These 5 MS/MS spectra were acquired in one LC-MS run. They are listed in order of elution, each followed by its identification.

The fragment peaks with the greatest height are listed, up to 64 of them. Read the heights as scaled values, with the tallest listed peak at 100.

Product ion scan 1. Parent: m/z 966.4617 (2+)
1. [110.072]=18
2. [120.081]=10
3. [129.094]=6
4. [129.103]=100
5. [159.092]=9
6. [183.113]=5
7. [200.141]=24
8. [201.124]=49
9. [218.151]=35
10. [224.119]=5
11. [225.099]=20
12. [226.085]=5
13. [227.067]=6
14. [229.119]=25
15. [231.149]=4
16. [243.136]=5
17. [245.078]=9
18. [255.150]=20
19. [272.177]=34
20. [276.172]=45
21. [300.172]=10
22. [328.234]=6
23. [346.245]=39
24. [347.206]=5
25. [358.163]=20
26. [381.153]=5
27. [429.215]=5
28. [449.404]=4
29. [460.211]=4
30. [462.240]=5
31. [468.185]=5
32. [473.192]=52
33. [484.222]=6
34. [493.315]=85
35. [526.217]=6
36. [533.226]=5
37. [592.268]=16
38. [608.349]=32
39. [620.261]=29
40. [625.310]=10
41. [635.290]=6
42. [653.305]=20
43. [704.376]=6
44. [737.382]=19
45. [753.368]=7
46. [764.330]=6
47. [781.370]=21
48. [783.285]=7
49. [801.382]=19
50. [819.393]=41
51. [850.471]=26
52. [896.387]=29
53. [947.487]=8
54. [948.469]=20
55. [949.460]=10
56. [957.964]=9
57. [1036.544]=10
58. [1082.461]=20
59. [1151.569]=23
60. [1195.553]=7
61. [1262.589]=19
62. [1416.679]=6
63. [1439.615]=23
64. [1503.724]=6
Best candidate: WLESHQDADIEDFKAK
Est. probability: 99%
Not ruled out: none
Protein: Endoplasmic reticulum chaperone BiP (HSPA5, P11021); Residues whose order the peaks leave open: W1-L2, A15-K16
Fragment ions: 129.103 is y1-H2O, 493.315 is y4, 473.192 is internal DIED, 201.124 is y2-NH3, 276.172 is internal FK, 346.245 is y3, 218.151 is y2, 272.177 is a2, 608.349 is y5, 896.387 is b7, 850.471 is y7, 229.119 is internal DI, 200.141 is y2-H2O, 1151.569 is y10, 1439.615 is b12, 781.370 is b6, 225.099 is internal SH, 653.305 is b5, 948.469 is y8-NH3, 1082.461 is b9, 358.163 is internal DIE, 737.382 is y6, 1262.589 is y11-NH3, 110.072 is Imm-H, 300.172 is b2, 120.081 is Imm-F, 625.310 is a5, 1036.544 is y9, 957.964 is precursor-NH3++, 245.078 is internal ED, 159.092 is Imm-W, 947.487 is y8-H2O, 1195.553 is b10, 753.368 is a6, 1416.679 is y12, 635.290 is b5-H2O, 328.234 is y3-H2O, 227.067 is internal ED-H2O, 1503.724 is y13, 764.330 is b6-NH3, 484.222 is b8++, 429.215 is b3, 462.240 is internal DFKA, 533.226 is b9-NH3++, 243.136 is internal LE, 381.153 is internal HQD, 468.185 is internal SHQD

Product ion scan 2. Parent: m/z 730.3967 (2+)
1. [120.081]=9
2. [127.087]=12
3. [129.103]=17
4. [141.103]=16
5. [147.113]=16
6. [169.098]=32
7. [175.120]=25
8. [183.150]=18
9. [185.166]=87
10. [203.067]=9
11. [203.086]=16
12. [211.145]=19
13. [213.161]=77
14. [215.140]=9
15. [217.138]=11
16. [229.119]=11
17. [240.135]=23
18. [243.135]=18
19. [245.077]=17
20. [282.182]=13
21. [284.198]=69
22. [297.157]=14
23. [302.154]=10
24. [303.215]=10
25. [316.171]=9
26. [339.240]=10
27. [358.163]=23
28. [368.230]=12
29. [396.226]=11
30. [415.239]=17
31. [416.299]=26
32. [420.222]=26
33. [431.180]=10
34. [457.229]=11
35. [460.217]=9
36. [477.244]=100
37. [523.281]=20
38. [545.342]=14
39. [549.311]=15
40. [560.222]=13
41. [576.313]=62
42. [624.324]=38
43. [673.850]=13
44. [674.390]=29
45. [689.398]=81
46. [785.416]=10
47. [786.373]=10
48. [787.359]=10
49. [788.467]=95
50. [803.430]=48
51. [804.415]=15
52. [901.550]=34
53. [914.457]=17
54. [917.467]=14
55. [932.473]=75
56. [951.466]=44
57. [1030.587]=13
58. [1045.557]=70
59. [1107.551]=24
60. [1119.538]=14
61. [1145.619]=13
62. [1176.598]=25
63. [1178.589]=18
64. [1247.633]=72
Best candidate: LVAMLEEEELRK
Est. probability: 99%
Not ruled out: none
Protein: ADP-ribosylation factor-like protein 1 (ARL1, P40616); Residues whose order the peaks leave open: none
Fragment ions: 185.166 is a2, 213.161 is b2, 932.473 is y7, 1247.633 is y10, 1045.557 is y8, 284.198 is b3, 803.430 is y6, 624.324 is y10++, 674.390 is y5, 416.299 is y3, 1176.598 is y9, 523.281 is y8++, 243.135 is internal LE, 914.457 is y7-H2O, 415.239 is b4, 129.103 is y1-H2O, 203.086 is internal AM, 147.113 is y1, 545.342 is y4, 673.850 is y11++, 303.215 is y2, 302.154 is internal VAM, 785.416 is y6-H2O, 215.140 is internal LE-CO, 316.171 is internal AML

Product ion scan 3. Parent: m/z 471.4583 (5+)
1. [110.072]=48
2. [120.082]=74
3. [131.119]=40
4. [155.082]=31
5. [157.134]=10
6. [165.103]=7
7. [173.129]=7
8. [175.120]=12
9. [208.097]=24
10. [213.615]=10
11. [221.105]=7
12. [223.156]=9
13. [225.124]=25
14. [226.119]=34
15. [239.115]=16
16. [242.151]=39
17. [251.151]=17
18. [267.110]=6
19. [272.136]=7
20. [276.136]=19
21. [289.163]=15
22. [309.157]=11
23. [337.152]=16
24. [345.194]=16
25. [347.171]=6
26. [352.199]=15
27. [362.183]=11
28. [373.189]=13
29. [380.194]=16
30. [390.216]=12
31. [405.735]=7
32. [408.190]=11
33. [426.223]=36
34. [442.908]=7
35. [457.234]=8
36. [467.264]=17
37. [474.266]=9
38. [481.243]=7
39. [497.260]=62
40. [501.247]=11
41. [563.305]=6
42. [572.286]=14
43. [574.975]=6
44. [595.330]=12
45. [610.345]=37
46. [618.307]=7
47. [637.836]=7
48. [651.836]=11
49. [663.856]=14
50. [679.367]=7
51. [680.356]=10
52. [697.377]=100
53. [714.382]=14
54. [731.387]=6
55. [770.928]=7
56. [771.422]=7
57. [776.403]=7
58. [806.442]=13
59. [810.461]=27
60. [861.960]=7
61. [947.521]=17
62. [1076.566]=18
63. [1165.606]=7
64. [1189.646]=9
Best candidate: LQPGAFQALTHLEHLSLAHNR
Est. probability: 99%
Not ruled out: none
Protein: Transforming growth factor beta activator LRRC32 (LRRC32, Q14392); Residues whose order the peaks leave open: L1-Q2, P3-A5, F6-Q7
Fragment ions: 697.377 is y6, 120.082 is Imm-F, 497.260 is y4, 110.072 is Imm-H, 242.151 is b2, 610.345 is y5, 426.223 is y3, 226.119 is internal QP, 155.082 is internal PG, 810.461 is y7, 225.124 is b2-NH3, 276.136 is internal FQ, 1076.566 is y9, 947.521 is y8, 467.264 is b5, 251.151 is internal HL, 380.194 is internal HLE, 239.115 is internal TH, 289.163 is y2, 352.199 is internal LTH, 714.382 is y12++, 663.856 is y11++, 572.286 is internal PGAFQA, 373.189 is internal PGAF, 806.442 is y14++, 175.120 is y1, 595.330 is y10++, 501.247 is internal PGAFQ, 362.183 is internal HLE-H2O, 213.615 is y3++, 680.356 is y6-NH3, 223.156 is internal HL-CO, 1189.646 is y10, 474.266 is y8++, 221.105 is internal TH-H2O, 405.735 is y7++, 272.136 is y2-NH3, 481.243 is internal THLE, 861.960 is y15-NH3++, 770.928 is y13++, 679.367 is y6-H2O, 442.908 is y11+++, 347.171 is internal AFQ, 267.110 is internal EH

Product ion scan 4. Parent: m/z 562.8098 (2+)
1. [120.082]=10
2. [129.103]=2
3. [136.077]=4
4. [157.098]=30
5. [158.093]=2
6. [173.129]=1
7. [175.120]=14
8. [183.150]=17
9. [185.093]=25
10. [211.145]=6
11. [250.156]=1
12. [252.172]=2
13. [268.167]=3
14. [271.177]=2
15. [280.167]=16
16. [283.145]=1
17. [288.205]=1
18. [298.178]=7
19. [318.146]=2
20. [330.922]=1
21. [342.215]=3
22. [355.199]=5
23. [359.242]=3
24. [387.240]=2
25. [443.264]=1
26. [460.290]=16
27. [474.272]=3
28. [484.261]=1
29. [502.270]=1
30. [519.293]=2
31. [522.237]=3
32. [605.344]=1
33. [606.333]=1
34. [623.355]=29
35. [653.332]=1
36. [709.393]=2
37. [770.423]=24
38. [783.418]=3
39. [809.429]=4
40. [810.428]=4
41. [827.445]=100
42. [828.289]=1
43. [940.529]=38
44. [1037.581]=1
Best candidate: SPLGFYTALR
Est. probability: 99%
Not ruled out: none
Protein: Transforming growth factor beta activator LRRC32 (LRRC32, Q14392); Residues whose order the peaks leave open: none
Fragment ions: 827.445 is y7, 940.529 is y8, 157.098 is a2, 623.355 is y5, 185.093 is b2, 770.423 is y6, 183.150 is internal PL-CO, 280.167 is b3-H2O, 460.290 is y4, 175.120 is y1, 120.082 is Imm-F, 298.178 is b3, 211.145 is internal PL, 355.199 is b4, 136.077 is Imm-Y, 809.429 is y7-H2O, 268.167 is internal PLG, 359.242 is y3, 474.272 is a5, 342.215 is y3-NH3, 271.177 is y2-NH3, 519.293 is y9++, 158.093 is y1-NH3, 606.333 is y5-NH3, 502.270 is b5, 288.205 is y2, 1037.581 is y9, 443.264 is y4-NH3, 484.261 is b5-H2O, 605.344 is y5-H2O

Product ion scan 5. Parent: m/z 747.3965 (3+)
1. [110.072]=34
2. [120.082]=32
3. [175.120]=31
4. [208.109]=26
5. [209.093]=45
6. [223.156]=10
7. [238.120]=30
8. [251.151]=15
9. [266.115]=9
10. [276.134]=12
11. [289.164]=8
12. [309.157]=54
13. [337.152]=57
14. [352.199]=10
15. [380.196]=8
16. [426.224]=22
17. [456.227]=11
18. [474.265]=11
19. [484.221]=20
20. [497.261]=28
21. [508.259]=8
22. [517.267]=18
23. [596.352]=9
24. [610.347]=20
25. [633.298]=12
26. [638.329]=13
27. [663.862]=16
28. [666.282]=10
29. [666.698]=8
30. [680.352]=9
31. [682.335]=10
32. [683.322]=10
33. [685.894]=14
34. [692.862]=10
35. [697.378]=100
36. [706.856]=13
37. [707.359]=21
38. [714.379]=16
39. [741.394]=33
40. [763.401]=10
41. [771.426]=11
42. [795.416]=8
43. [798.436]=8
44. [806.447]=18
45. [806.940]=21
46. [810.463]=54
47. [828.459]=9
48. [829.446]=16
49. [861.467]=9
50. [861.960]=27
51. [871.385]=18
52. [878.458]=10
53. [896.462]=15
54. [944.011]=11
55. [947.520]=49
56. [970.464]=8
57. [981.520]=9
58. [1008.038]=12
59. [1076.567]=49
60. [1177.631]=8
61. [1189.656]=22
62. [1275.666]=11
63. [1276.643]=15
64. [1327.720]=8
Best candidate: QPGAFQALTHLEHLSLAHNR
Est. probability: 99%
Not ruled out: none
Protein: Transforming growth factor beta activator LRRC32 (LRRC32, Q14392); Residues whose order the peaks leave open: Q1-P2, G3-A4, F5-Q6, A7-L8
Fragment ions: 697.378 is y6, 337.152 is b4-NH3, 810.463 is y7, 947.520 is y8, 1076.567 is y9, 209.093 is b2-NH3, 110.072 is Imm-H, 741.394 is precursor-H2O+++, 120.082 is Imm-F, 175.120 is y1, 497.261 is y4, 861.960 is y15-NH3++, 208.109 is b2-H2O, 1189.656 is y10, 426.224 is y3, 707.359 is b13-NH3++, 484.221 is b5-NH3, 610.347 is y5, 517.267 is b10-H2O++, 806.447 is y14++, 714.379 is y12++, 663.862 is y11++, 896.462 is b9-H2O, 1276.643 is b12-NH3, 251.151 is internal HL, 638.329 is b12-H2O++, 706.856 is b13-H2O++, 1008.038 is y18++, 276.134 is internal FQ, 944.011 is y16++, 1275.666 is b12-H2O, 474.265 is y8++, 763.401 is b14-H2O++, 682.335 is b7-H2O, 352.199 is internal LTH, 683.322 is b7-NH3, 223.156 is internal HL-CO, 680.352 is y6-NH3, 266.115 is b3-NH3, 861.467 is y15-H2O++, 289.164 is y2, 795.416 is b8-H2O, 380.196 is internal HLE

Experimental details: Organism of origin: Homo sapiens. Which fragmentation method? HCD.